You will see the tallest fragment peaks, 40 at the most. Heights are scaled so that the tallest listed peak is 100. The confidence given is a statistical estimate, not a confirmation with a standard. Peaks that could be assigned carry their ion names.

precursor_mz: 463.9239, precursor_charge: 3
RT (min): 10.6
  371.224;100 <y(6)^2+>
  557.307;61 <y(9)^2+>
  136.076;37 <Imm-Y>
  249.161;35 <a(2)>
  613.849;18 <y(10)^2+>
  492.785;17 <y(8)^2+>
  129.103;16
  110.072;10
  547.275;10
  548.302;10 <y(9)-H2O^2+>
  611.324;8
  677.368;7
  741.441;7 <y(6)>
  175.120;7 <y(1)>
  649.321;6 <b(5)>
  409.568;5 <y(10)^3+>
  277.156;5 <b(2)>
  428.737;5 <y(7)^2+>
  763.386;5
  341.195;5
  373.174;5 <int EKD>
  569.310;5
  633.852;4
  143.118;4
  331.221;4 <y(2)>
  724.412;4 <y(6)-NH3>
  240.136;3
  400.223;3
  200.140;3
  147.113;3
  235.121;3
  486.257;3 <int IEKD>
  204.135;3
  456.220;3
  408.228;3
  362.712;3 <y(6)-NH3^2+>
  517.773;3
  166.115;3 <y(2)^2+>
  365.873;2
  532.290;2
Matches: {"YIEKDPALERR": "99%"}
PTMs: none; Formula: C61H100N18O19; Monoisotopic mass: 1388.7412 Da; Bond coverage: 7 of 10; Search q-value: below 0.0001; Source protein: Chaperone protein ClpB (clpB, Q72AW6); Protein's organism: Nitratidesulfovibrio vulgaris; Order not shown by the fragments: P6-E9
Further peaks fit a co-eluting peptide: KKPHVNIGTIGHIDHGK (4+), giving y(1) 147.113, y(2) 204.135, y(3) 341.195, y(4) 456.220, y(5) 569.310, y(7) 763.386

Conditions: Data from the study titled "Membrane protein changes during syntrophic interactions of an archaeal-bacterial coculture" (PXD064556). Organisms in this study: Nitratidesulfovibrio vulgaris str. Hildenborough and Methanococcus maripaludis S2. The sample: material: whole cells; medium: CCMA medium, anaerobic, 37 °C; time: stationary phase. Proteins were subjected to digestion with trypsin. Run on Orbitrap Exploris 480, fragmented with HCD.